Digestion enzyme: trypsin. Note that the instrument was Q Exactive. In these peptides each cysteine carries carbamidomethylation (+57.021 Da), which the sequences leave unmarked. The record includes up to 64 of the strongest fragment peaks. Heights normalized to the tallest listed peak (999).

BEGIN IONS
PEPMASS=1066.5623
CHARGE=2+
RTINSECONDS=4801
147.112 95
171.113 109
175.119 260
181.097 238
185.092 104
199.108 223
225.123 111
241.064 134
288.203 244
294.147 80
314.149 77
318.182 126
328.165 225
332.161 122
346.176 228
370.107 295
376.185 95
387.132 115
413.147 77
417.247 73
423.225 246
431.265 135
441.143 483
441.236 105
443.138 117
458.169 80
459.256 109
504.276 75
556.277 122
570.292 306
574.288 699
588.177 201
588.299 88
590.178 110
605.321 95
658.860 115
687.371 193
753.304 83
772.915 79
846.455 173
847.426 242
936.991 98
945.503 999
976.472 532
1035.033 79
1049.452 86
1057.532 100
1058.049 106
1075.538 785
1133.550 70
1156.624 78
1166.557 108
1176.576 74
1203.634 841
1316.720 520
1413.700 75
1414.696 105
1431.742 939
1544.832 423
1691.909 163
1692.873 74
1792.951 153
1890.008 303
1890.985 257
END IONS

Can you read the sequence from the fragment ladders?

Precursor m/z = 1066.5623, charge = 2+, neutral mass = 2131.110 Da.

y ladder from the C-terminus, baseline water + proton = 19.018:
y1 175.119: +156.101 = R
y2 288.203: +113.084 = L/I
y3 417.247: +129.044 = E
y4 504.276: +87.029 = S
y5 605.321: +101.045 = T
y7 847.426: +242.105 = maybe N + Q; order not shown
y8 976.472: +129.046 = E
y9 1075.538: +99.066 = V
y10 1203.634: +128.096 = K
y11 1316.720: +113.086 = L/I
y12 1431.742: +115.022 = D
y13 1544.832: +113.090 = L/I
y14 1691.909: +147.077 = F
y15 1792.951: +101.042 = T
y16 1890.008: +97.057 = P
Going from the last y ion to the whole peptide (MH+): 242.11 = maybe E + L/I, or N + Q; order not shown

b ions in order from the N-terminus, measured from a proton (1.007):
b ion 441.236: +440.229 = an unread stretch
b ion 588.299: +147.063 = F

What the steps support is [gap 242.11]PTFLDLKVE[gap 242.105]TSELR; they leave the rest open. Any L could be I.

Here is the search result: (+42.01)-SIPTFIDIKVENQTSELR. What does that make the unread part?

Gap 242.11 -> (+42.01)-SI (242.127)
Gap 242.105 -> NQ (242.102)
Peptide mass: 2131.116 Da (calculated).

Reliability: near certain
Ions assigned: 171.113 = internal-PT-CO, 175.119 = y1, 181.097 = internal-PT-H2O, 199.108 = internal-PT, 225.123 = b2-H2O, 288.203 = y2, 328.165 = internal-PTF-H2O, 346.176 = internal-PTF, 376.185 = internal-FID, 417.247 = y3, 423.225 = b4-H2O, 441.236 = b4, 504.276 = y4, 570.292 = b5-H2O, 574.288 = internal-PTFID, 588.299 = b5, 605.321 = y5, 658.860 = y11++, 687.371 = internal-PTFIDI, 772.915 = y13++, 846.455 = y14++, 847.426 = y7, 936.991 = y16-NH3++, 945.503 = y16++, 976.472 = y8, 1057.532 = y9-H2O, 1058.049 = p-NH3++, 1075.538 = y9, 1203.634 = y10, 1316.720 = y11, 1431.742 = y12, 1544.832 = y13, 1691.909 = y14, 1792.951 = y15, 1890.008 = y16